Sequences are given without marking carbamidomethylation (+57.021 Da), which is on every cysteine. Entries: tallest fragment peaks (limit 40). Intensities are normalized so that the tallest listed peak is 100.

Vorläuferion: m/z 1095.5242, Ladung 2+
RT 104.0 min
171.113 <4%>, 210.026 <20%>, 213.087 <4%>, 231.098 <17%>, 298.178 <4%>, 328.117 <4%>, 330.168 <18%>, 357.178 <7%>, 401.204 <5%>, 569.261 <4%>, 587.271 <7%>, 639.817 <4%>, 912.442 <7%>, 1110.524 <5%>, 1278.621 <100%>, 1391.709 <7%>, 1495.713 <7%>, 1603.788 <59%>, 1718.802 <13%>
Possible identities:
#1 TEVAADPDIPAGTEMVSMTVR, highly likely, 90%
Chemical formula: C91H152N24O34S2
Share of listed intensity explained: 89%
Backbone bonds with an ion: 8 of 20
Order not fixed by the main ion series: T1-E2, P7-D8, P10-A11, G12-R21
Marked peaks: 1110.52 is y10, 1278.62 is y12, 639.82 is y12²⁺, 1391.71 is y13, 1603.79 is y15, 1718.80 is y16, 231.10 is b2, 330.17 is b3, 401.20 is b4, 587.27 is b6, 912.44 is b9, 213.09 is b2-H2O, 569.26 is b6-H2O, 171.11 is int. VA, 328.12 is int. DPD, 357.18 is int. VAAD

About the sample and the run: Digest: trypsin. The instrument used was Q Exactive.